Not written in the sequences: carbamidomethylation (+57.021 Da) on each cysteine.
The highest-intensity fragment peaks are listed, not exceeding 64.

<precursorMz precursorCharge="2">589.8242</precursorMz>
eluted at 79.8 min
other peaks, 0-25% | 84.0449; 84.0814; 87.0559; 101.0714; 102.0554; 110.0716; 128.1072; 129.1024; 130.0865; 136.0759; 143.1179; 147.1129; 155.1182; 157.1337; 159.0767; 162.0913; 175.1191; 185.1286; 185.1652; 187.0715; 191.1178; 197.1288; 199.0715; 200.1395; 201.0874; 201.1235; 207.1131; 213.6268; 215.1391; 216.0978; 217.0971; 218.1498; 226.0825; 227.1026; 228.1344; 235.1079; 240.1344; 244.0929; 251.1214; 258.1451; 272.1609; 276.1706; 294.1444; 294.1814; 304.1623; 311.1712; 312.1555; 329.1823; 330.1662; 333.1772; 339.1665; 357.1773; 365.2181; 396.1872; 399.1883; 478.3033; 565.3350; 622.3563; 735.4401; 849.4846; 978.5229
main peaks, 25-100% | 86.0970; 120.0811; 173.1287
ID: SIENIGSLAFK
How sure: 99%
Mass error: -0.4 ppm; Bond coverage: 9 of 10; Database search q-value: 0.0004; Neutral mass: 1177.634 Da
Explained peaks: immonium E-H2O 84.0449, immonium K-NH3 84.0814, immonium L/I 86.0970, immonium N 87.0559, immonium E 102.0554, immonium F 120.0811, y1-H2O 129.1024, y1-NH3 130.0865, y1 147.1129, internal-LA-CO 157.1337, a2 173.1287, internal-LA 185.1286, internal-NI-CO 200.1395, b2 201.1235, internal-EN-CO 216.0978, internal-EN-H2O 226.0825, internal-NI 228.1344, internal-IGS-H2O 240.1344, internal-EN 244.0929, internal-IGS 258.1451, internal-SLA 272.1609, y2-H2O 276.1706, y2 294.1814, b3-H2O 312.1555, internal-GSLA 329.1823, b3 330.1662, internal-IEN-H2O 339.1665, internal-IEN 357.1773, y3 365.2181, y4 478.3033, y5 565.3350, y6 622.3563, y7 735.4401, y8 849.4846, y9 978.5229

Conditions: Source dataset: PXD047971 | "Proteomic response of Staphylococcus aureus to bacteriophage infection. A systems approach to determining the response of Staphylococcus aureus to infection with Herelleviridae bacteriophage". organism=Staphylococcus aureus. Sample details: strain: SA191REV (sequence type 239); material: cells; medium: LB. Cleaved with trypsin. Tandem mass spectra were obtained on Q Exactive HF.